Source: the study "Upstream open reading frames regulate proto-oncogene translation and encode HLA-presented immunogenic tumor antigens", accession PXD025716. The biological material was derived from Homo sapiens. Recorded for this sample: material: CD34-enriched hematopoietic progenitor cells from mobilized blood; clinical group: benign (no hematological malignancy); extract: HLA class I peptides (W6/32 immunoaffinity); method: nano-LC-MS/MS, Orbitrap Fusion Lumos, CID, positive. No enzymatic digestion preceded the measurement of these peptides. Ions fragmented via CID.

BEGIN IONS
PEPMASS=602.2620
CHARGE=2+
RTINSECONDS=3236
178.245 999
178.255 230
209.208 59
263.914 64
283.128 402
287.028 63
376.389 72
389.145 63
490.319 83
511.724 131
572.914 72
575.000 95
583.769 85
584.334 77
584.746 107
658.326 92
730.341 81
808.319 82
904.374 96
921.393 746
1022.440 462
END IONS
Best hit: QESEYGNITY
Confidence in the match: 0.90
Mods: none; Mass error: +0.2 ppm; Bonds covered: 3 of 9; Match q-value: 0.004; Protein: Tyrosine-protein phosphatase non-receptor type 6 (PTPN6, P29350); Species: Homo sapiens
Fragment assignments: b8+ 921.39, b9+ 1022.44, y2+ 283.13, b8-NH3+ 904.37, y6+ 730.34